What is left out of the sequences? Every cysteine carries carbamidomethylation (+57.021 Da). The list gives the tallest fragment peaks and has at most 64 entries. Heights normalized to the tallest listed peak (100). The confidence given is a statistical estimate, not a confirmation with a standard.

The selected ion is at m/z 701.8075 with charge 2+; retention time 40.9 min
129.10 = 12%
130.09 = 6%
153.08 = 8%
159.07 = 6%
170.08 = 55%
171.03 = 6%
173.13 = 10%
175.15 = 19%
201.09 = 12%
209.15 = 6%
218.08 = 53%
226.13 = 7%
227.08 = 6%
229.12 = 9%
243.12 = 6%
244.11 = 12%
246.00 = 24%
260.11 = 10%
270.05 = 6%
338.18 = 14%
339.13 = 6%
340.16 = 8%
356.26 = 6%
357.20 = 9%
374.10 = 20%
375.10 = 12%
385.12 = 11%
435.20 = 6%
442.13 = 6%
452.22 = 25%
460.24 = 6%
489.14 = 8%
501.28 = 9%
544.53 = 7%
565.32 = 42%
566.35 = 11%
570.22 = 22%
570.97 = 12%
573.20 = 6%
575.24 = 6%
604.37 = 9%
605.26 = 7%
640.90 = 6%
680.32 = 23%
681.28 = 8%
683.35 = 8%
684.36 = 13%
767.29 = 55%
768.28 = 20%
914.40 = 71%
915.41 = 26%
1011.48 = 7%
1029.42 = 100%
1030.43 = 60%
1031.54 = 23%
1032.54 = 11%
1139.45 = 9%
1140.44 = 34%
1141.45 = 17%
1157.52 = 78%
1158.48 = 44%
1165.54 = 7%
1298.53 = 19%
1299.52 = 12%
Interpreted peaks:
y1 175.15
a2 218.08
b2-NH3 229.12
b2 246.00
y2 338.18
b3-H2O 356.26
b3-NH3 357.20
b3 374.10
y3-NH3 435.20
y3 452.22
b4 489.14
y4 565.32
y4 isotope 566.35
y9-H2O++ 570.22
y5 680.32
y5 isotope 681.28
y6 767.29
y6 isotope 768.28
y7 914.40
y7 isotope 915.41
y8-H2O 1011.48
y8 1029.42
y8 isotope 1030.43
y9-H2O 1139.45
y9-NH3 1140.44
y9-NH3 isotope 1141.45
y9 1157.52
y9 isotope 1158.48
Peptide: NMQDFSDINYR (near certain, 99%)
Modifications: none | Elemental formula: C59H87N17O21S | Intensity explained: 69% | Observed mass: 1401.600 Da

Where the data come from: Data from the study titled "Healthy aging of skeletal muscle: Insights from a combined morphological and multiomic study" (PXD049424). The sample under study is from Homo sapiens. Peptides were produced with trypsin as the protease. Spectra were recorded on Orbitrap Fusion Lumos using HCD fragmentation. Fragment tolerance: 0.5 m/z.